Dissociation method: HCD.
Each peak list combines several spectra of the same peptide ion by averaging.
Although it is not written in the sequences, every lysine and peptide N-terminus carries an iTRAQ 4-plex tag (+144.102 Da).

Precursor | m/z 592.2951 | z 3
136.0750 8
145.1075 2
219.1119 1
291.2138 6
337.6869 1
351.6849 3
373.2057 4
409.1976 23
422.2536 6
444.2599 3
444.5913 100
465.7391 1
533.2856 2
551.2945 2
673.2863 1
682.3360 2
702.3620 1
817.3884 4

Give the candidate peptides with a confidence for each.
TREGNDLYMEMK [0.99]

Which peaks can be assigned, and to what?
* 291.2138 = y1
* 422.2536 = y2
* 551.2945 = y3
* 682.3360 = y4
* 702.3620 = b5
* 351.6849 = b5^2
* 817.3884 = b6
* 409.1976 = b6^2
* 465.7391 = b7^2
* 533.2856 = y3-H2O
* 136.0750 = imm Y
* 145.1075 = tag ion

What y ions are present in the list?
y1, y2, y3 and y4.

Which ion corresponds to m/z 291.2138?
m/z 291.2138 is identified as y1, representing the last residue (K), charge 1+.

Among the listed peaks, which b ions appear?
b5, b6 and b7.